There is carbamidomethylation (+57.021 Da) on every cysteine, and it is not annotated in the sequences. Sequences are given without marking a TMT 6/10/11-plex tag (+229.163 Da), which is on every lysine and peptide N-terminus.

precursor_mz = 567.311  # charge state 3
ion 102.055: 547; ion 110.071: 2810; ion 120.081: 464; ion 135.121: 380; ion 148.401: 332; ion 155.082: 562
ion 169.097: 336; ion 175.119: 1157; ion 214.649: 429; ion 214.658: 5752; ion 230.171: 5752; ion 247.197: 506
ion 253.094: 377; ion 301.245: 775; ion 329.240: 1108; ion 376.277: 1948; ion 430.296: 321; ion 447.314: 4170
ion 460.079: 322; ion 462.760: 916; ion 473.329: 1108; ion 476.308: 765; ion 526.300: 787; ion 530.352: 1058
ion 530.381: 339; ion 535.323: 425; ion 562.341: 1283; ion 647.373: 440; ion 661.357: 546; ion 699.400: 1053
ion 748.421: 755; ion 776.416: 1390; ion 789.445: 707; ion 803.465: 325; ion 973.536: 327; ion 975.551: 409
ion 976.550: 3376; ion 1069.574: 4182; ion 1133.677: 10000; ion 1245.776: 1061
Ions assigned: y1 +K = 376.277; y2 +A = 447.314; y3 +D = 562.341; y4 +H = 699.400; y7²⁺ +PGA = 462.760; b1 +V = 329.240; b2 +F = 476.308; b4 +NG = 647.373; b5 +E = 776.416; a1 = 301.245; a5 = 748.421; imm(E) = 102.055; imm(H) = 110.071; imm(F) = 120.081; cleaved tag = 230.171
Shortlist:
1. VFNGEPGAHDAK (prob. 99%)
Modifications: only the fixed ones
Calculated monoisotopic mass: 1698.9095 Da
Matched intensity: 41%
Bonds covered: 8 of 11
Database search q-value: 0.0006
Source protein: Histone-lysine N-methyltransferase NSD2 (NSD2, O96028)
Taxon: Homo sapiens
Neutral mass: 1698.911 Da

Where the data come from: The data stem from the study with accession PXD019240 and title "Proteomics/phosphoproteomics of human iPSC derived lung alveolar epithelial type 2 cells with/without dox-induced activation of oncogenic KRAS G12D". Sample origin: Homo sapiens. Sample details: strain: iPSC line with NKX2-1 GFP and SFTPC tdTomato reporters; material: iPSC-derived alveolar epithelial type 2 cells; genotype: doxycycline-inducible KRAS G12D in AAVS1; extract: whole proteome; tmt mix: doxycycline vs vehicle. Enzyme used for proteolysis: trypsin. Recorded on Q Exactive HF-X. Charge deconvolution was applied to those fragments whose charge was readable.